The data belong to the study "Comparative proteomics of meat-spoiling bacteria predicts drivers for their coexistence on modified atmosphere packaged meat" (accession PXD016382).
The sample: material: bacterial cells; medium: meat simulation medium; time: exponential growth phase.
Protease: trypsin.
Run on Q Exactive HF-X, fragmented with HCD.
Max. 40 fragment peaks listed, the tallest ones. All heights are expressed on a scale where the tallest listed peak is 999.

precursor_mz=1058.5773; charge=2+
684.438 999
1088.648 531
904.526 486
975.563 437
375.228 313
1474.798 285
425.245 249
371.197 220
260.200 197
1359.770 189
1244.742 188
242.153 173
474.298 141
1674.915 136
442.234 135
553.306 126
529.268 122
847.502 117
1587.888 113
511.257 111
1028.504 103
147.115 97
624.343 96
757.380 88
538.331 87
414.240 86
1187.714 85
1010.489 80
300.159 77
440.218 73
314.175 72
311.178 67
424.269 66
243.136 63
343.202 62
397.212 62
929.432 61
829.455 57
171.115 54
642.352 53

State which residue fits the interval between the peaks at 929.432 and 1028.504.
It works out to 99.072, which fits valine (V) (residue mass 99.068).

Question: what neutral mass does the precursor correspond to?
The expression (m/z − 1.00728) × 2 evaluates to 2115.140 Da.

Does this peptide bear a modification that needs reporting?
Yes, report deamidation on N9.

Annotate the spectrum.
147.115	y1
260.200	y2
375.228	y3
474.298	y4
684.438	y6
847.502	y7
904.526	y8
975.563	y9
1088.648	y10
1187.714	y11
1244.742	y12
1359.770	y13
1474.798	y14
1587.888	y15
1674.915	y16
242.153	b3
371.197	b4
442.234	b5
529.268	b6
642.352	b7
757.380	b8
929.432	b10
1028.504	b11
829.455	y16-NH3 2+
511.257	b6-H2O
624.343	b7-H2O
1010.489	b11-H2O
343.202	a4
414.240	a5
171.115	int GL
243.136	int LE
300.159	int GLE
314.175	int LEA
425.245	int PLVD
538.331	int PLVDI

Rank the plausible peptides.
AGLEASLDN[Deamidated]GVLAGYPLVDIK
Probability: 99%

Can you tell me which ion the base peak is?
m/z 684.438 corresponds to y6, i.e. the last 6 residues (PLVDIK), charge 1+.

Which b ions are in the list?
b3, b4, b5, b6, b7, b8, b10 and b11.

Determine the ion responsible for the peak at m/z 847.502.
m/z 847.502, ion y7, the last 7 residues (YPLVDIK), charge 1+.

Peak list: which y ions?
y1, y2, y3, y4, y6, y7, y8, y9, y10, y11, y12, y13, y14, y15 and y16.